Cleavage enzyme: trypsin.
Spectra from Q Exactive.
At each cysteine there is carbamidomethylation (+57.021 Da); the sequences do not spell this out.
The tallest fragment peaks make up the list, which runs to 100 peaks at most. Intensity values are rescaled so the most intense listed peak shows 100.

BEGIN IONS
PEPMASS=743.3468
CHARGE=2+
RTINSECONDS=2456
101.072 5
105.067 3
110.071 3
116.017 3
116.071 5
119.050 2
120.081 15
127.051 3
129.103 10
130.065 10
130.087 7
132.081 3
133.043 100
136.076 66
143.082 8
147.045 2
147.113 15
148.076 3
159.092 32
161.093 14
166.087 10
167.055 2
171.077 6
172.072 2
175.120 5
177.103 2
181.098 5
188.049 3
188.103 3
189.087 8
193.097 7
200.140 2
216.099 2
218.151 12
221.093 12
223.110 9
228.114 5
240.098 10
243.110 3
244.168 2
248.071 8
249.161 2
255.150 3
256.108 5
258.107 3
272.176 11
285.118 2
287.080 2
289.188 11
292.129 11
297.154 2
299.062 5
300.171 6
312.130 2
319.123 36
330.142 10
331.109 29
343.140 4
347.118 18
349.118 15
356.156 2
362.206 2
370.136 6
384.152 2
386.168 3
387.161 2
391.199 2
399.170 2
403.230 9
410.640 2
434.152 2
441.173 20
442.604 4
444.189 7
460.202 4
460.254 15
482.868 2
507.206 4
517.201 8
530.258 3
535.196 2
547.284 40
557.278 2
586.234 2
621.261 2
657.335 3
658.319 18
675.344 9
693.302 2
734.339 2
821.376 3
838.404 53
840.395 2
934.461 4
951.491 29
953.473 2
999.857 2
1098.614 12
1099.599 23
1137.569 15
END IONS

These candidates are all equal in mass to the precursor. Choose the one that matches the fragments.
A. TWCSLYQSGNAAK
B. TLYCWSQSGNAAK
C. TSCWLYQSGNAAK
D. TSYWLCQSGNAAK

C fits best. Ion types: b and y; matched: 10 for A, 7 for B, 13 for C and 8 for D.

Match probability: 0.99
Matched peaks:
| m/z | ion |
|---|---|
| 133.043 | imm(C(cam)) |
| 136.076 | imm(Y) |
| 838.404 | y(8) |
| 547.284 | y(6) |
| 319.123 | int(CW-CO) |
| 159.092 | imm(W) |
| 951.491 | y(9) |
| 331.109 | b(3)-H2O |
| 347.118 | int(CW) |
| 658.319 | y(7)-NH3 |
| 147.113 | y(1) |
| 349.118 | b(3) |
| 1137.569 | y(10) |
| 460.254 | y(5) |
| 161.093 | a(2) |
| 218.151 | y(2) |
| 272.176 | int(WL-CO) |
| 289.188 | y(3) |
| 292.129 | int(YQ) |
| 129.103 | y(1)-H2O |
| 330.142 | int(SGNA) |
| 675.344 | y(7) |
| 403.230 | y(4) |
| 189.087 | b(2) |
| 143.082 | int(AA) |
| 248.071 | int(SC) |
| 130.087 | y(1)-NH3 |
| 300.171 | int(WL) |
| 171.077 | b(2)-H2O |
| 101.072 | imm(Q) |
| 934.461 | y(9)-NH3 |
| 507.206 | a(4) |
| 460.202 | int(CWL) |
| 530.258 | y(6)-NH3 |
| 657.335 | y(7)-H2O |
| 821.376 | y(8)-NH3 |
| 243.110 | int(GNA) |
| 188.103 | int(QS-CO) |
| 535.196 | b(4) |
| 434.152 | int(SCW) |
| 200.140 | y(2)-H2O |
| 216.099 | int(QS) |
| 387.161 | int(QSGN) |
| 734.339 | prec-H2O 2+ |
| 172.072 | int(GN) |